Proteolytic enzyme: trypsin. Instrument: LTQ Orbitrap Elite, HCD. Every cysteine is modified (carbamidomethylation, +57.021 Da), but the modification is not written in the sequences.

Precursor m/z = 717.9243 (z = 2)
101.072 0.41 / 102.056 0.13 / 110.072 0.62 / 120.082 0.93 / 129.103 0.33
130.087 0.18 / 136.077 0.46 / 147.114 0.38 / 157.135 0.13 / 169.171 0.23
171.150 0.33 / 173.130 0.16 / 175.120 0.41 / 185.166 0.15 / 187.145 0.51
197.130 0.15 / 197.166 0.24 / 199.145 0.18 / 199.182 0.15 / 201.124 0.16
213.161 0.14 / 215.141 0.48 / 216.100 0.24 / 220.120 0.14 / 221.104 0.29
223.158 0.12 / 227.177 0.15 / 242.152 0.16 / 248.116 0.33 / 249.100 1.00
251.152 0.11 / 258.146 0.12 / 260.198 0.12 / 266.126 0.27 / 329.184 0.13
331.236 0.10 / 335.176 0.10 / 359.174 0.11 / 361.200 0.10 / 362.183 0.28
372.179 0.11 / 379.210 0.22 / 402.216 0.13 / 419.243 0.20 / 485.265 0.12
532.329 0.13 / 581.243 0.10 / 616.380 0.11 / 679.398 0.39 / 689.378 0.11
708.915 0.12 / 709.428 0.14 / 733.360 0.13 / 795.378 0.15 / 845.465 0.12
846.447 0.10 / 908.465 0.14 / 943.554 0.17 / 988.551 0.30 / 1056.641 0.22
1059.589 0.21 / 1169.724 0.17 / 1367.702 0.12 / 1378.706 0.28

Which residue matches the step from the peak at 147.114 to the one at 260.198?
The residue matching the gap of 113.084 is leucine or isoleucine (L/I), residue mass 113.084.

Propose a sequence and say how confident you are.
QHIIEEILQAIK (prob. 99%)

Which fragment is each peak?
a(1) at 101.072, immonium E at 102.056, immonium H at 110.072, y(1)-H2O at 129.103, y(1)-NH3 at 130.087, y(1) at 147.114, b(2)-H2O at 248.116, b(2)-NH3 at 249.100, y(2) at 260.198, b(2) at 266.126, y(3) at 331.236, b(3)-H2O at 361.200, b(3)-NH3 at 362.183, internal-IEE at 372.179, b(3) at 379.210, internal-IIEE at 485.265, prec-H2O²⁺ at 708.915, b(6)-NH3 at 733.360, b(7)-H2O at 845.465, b(7)-NH3 at 846.447, y(8) at 943.554, y(9) at 1056.641, y(10) at 1169.724

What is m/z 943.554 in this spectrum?
At m/z 943.554: y(8), corresponding to the last 8 residues (EEILQAIK), charge 1+.

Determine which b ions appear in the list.
b2 and b3.

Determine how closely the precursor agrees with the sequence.
That is an error of +6.8 ppm, since the calculated m/z is 717.9194.